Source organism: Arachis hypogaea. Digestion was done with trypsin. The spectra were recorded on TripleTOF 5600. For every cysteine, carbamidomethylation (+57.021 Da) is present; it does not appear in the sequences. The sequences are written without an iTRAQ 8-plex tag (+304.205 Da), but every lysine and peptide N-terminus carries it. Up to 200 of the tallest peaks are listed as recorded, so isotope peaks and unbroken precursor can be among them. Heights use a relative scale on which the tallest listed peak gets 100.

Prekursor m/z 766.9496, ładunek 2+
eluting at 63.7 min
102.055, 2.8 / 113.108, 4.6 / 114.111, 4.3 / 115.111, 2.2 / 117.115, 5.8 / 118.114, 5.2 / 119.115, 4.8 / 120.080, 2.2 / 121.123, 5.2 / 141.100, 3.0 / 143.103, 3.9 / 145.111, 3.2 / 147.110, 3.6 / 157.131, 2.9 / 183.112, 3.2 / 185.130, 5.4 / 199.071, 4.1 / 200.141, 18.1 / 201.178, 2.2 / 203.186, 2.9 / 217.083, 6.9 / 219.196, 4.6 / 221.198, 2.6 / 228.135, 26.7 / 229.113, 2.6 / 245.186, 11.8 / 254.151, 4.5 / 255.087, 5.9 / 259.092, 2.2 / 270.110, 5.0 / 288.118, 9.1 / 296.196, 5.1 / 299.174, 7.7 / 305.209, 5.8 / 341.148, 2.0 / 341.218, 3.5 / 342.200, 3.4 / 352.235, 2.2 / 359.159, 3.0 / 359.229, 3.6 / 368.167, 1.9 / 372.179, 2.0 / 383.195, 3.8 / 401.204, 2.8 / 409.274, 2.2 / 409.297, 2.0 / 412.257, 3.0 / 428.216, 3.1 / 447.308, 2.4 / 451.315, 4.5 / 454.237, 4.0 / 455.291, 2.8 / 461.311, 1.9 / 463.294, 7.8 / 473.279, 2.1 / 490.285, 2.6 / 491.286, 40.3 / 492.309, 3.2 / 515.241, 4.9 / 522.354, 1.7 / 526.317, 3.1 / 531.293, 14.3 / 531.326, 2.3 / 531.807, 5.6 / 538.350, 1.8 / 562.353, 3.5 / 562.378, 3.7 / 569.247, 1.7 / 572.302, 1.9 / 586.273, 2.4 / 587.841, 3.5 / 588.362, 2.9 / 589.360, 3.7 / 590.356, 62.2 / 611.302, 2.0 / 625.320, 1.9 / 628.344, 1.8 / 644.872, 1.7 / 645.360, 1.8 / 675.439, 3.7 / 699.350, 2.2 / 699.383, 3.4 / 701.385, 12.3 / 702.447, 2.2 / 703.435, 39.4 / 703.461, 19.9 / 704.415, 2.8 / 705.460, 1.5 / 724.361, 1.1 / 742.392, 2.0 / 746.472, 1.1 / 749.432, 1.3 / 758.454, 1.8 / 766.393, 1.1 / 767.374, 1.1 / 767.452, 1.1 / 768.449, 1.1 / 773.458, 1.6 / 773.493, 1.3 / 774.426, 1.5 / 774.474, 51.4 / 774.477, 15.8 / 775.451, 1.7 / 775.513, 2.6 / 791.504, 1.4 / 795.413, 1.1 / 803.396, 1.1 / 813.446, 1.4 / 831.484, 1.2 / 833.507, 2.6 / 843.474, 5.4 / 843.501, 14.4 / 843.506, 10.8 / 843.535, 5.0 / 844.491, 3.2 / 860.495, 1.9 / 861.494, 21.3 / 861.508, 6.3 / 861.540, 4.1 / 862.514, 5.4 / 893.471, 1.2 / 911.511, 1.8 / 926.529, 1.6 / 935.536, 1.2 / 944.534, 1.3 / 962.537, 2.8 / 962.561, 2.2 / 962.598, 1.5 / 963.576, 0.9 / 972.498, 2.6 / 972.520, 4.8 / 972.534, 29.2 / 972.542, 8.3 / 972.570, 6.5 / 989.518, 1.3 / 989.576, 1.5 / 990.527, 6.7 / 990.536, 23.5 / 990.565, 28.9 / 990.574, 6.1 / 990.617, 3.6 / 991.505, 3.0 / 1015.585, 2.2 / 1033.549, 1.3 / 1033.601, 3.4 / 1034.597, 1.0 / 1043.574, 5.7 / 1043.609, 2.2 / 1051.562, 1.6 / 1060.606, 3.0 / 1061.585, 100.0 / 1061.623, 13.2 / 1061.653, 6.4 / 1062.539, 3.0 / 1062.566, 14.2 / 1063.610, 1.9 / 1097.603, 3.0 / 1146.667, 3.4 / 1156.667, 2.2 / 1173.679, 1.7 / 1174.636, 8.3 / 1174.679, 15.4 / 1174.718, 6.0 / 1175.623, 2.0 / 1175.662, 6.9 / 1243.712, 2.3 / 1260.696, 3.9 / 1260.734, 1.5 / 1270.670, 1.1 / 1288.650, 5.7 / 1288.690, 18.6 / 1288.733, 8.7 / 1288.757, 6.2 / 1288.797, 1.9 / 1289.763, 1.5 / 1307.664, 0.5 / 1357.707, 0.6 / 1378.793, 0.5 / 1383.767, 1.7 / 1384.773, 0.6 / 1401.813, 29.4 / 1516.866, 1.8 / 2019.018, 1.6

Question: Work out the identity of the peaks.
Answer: y_2 +LL (245.186), y_3 +N (359.229), b_1 +W (491.286), b_2 +V (590.356), b_3 +L (703.435), b_4 +A (774.477), b_5 +S (861.508), b_6 +E (990.565), b_7 +A (1061.585), b_8 +L (1174.679), b_9 +N (1288.733), b_10 +L (1401.813), y_3-H2O (341.218), y_3-NH3 (342.200), y_4-NH3 (455.291), y_5-NH3 (526.317), y_7-NH3 (742.392), y_8-NH3 (813.446), y_9-NH3 (926.529), b_5-H2O (843.501), b_6-H2O (972.542), b_7-H2O (1043.574), b_8-H2O (1156.667), b_10-H2O (1383.767), a_1 (463.294), a_2 (562.353), a_3 (675.439), a_6 (962.561), a_7 (1033.601), internal LA (185.130), internal SE-H2O (199.071), internal LN-CO (200.141), internal SE (217.083), internal LN (228.135), internal ASE-H2O (270.110), internal ASE (288.118), internal LASE (401.204), internal ALNL (412.257), internal EALN (428.216), immonium E (102.055), tag ion (305.209), reporter ion (113.108), reporter ion (114.111), reporter ion (115.111), reporter ion (117.115), reporter ion (118.114), reporter ion (119.115), b_5 isotope (862.514), a_7 isotope (1034.597), b_10-H2O isotope (1384.773)

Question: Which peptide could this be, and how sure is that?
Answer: WVLASEALNLL
Probability: 99%

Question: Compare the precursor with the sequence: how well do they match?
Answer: The calculated m/z is 766.9531, so the error is -4.6 ppm.